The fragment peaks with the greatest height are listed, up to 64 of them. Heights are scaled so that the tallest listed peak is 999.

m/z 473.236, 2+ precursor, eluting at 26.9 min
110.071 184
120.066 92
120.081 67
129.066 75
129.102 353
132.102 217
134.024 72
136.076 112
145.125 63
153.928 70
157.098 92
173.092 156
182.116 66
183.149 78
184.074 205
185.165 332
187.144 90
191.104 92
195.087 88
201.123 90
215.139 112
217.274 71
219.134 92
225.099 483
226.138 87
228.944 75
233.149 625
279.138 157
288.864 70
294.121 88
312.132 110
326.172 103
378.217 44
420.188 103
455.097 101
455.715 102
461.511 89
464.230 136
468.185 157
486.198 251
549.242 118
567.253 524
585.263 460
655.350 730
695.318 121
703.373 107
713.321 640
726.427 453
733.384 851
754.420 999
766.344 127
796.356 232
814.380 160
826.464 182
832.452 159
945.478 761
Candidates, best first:
* SHSSSVQTL | confident
Elemental formula: C38H64N12O16
Monoisotopic mass: 944.4563 Da
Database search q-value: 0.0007
Measured neutral mass: 944.457 Da
Interpreted peaks:
| m/z | ion |
|---|---|
| 110.071 | Imm-H |
| 132.102 | y1 |
| 215.139 | y2-H2O |
| 225.099 | b2 |
| 233.149 | y2 |
| 294.121 | b3-H2O |
| 312.132 | b3 |
| 464.230 | precursor-H2O²⁺ |
| 468.185 | b5-H2O |
| 486.198 | b5 |
| 567.253 | b6-H2O |
| 585.263 | b6 |
| 695.318 | b7-H2O |
| 703.373 | y7-H2O |
| 713.321 | b7 |
| 796.356 | b8-H2O |
| 814.380 | b8 |

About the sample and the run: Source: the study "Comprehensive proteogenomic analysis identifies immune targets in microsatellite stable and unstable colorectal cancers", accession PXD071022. The sample is from Homo sapiens. Sample details: material: primary tumor tissue (colon); clinical group: colorectal adenocarcinoma; extract: HLA class I peptides (W6/32 immunoprecipitation). No digest: the peptides were measured without adding a protease. Data were collected on Orbitrap Ascend.